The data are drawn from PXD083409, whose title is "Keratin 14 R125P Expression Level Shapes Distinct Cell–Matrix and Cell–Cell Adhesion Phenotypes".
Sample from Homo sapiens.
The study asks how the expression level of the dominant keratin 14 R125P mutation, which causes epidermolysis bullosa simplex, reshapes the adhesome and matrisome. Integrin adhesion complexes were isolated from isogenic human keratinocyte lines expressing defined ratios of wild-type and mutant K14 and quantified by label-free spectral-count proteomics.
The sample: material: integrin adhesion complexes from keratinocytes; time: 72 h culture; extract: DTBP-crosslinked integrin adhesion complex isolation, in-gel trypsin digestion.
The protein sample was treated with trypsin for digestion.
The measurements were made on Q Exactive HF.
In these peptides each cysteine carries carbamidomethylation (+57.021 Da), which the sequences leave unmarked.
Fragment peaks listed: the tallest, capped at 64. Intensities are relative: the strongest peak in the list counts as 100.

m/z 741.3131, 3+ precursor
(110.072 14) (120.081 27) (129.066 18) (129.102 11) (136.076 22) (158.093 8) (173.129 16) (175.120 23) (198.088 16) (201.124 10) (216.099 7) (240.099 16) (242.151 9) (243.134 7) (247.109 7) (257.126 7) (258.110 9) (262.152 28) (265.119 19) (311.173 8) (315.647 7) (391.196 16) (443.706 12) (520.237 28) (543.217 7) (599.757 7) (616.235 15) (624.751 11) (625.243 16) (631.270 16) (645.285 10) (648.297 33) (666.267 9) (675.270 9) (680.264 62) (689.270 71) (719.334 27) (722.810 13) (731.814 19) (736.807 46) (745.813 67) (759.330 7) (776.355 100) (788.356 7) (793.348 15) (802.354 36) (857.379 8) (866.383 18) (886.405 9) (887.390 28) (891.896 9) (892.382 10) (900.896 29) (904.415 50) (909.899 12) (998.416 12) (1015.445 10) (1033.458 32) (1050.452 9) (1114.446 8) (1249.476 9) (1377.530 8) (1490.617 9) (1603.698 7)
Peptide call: HGFTMAMNAFGDM[Oxidation]TNEEFR [0.60]
Observed mass: 2220.917 Da
Ion assignments:
(110.072 14) [Imm-H] (120.081 27) [Imm-F] (129.066 18) [?] (129.102 11) [?] (136.076 22) [?] (158.093 8) [y1-NH3] (173.129 16) [?] (175.120 23) [y1] (198.088 16) [?] (201.124 10) [?] (216.099 7) [?] (240.099 16) [?] (242.151 9) [?] (243.134 7) [?] (247.109 7) [?] (257.126 7) [?] (258.110 9) [?] (262.152 28) [?] (265.119 19) [?] (311.173 8) [?] (315.647 7) [?] (391.196 16) [?] (443.706 12) [?] (520.237 28) [?] (543.217 7) [?] (599.757 7) [?] (616.235 15) [?] (624.751 11) [?] (625.243 16) [?] (631.270 16) [y10²⁺] (645.285 10) [b6] (648.297 33) [?] (666.267 9) [?] (675.270 9) [?] (680.264 62) [?] (689.270 71) [?] (719.334 27) [?] (722.810 13) [?] (731.814 19) [?] (736.807 46) [?] (745.813 67) [?] (759.330 7) [?] (776.355 100) [?] (788.356 7) [?] (793.348 15) [?] (802.354 36) [?] (857.379 8) [?] (866.383 18) [?] (886.405 9) [?] (887.390 28) [?] (891.896 9) [?] (892.382 10) [?] (900.896 29) [?] (904.415 50) [?] (909.899 12) [?] (998.416 12) [?] (1015.445 10) [?] (1033.458 32) [?] (1050.452 9) [y9-CH4SO] (1114.446 8) [y9] (1249.476 9) [?] (1377.530 8) [?] (1490.617 9) [?] (1603.698 7) [?]